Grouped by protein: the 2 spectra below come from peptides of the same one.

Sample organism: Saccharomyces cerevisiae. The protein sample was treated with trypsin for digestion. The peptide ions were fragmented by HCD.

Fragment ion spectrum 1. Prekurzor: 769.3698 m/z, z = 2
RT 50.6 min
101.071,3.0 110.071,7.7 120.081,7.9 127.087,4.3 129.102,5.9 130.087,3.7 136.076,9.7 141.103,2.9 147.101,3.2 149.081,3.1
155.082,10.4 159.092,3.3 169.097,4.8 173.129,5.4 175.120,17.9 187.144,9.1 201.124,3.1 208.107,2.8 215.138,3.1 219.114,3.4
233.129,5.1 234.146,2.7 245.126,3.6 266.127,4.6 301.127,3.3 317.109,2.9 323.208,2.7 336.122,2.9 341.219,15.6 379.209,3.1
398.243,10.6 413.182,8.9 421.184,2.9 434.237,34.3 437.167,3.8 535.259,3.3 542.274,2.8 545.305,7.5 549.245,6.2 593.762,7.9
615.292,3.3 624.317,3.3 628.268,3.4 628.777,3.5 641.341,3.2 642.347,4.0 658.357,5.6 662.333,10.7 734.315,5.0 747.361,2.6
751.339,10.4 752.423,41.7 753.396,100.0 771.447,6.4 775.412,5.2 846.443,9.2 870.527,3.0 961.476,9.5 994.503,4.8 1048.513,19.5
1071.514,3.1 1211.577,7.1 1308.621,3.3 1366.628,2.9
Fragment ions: 175.120 y1, 421.184 y3, 549.245 y4, 662.333 y5, 775.412 y6, 846.443 y7, 961.476 y8, 1048.513 y9, 1211.577 y10, 1308.621 y11, 155.082 b2-H2O, 437.167 internal-YSDA, 101.071 Q immonium, 136.076 Y immonium
Top candidate: ATGPYSDAILQMDR
How sure: 99%
Alternatives: none close

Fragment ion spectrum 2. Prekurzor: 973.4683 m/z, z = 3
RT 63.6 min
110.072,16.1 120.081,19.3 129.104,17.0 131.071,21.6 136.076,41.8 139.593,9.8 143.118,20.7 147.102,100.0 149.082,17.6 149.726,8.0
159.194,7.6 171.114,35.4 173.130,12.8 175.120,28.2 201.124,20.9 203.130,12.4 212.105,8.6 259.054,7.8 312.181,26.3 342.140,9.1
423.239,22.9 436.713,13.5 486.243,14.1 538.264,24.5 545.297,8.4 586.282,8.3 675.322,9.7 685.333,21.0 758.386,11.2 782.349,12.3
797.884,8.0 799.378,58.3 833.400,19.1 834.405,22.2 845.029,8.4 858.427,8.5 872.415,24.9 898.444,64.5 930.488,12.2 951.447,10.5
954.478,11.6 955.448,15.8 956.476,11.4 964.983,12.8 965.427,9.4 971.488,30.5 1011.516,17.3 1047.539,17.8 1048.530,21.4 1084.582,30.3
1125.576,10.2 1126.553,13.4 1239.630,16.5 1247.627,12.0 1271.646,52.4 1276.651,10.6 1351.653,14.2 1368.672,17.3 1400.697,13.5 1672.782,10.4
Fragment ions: 175.120 y1, 423.239 y3, 538.264 y4, 685.333 y5, 799.378 y6, 898.444 y7, 1011.516 y8, 1125.576 y9, 1239.630 y10, 1368.672 y11, 201.124 b2, 758.386 b7, 872.415 b8, 436.713 b8(2+), 971.488 b9, 486.243 b9(2+), 1084.582 b10, 1247.627 b11, 782.349 y6-NH3, 1351.653 y11-NH3, 173.130 a2, 120.081 F immonium, 136.076 Y immonium
Top candidate: SLADKENNVIYSSEENNLVNFDTFR
How sure: 99%
Alternatives: none close

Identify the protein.
Glycerol-3-phosphate dehydrogenase, mitochondrial (GUT2, P32191).

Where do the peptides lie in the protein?
ATGPYSDAILQMDR (283-296), SLADKENNVIYSSEENNLVNFDTFR (549-573).

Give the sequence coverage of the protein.
covered=39; length=649 residues; coverage=6%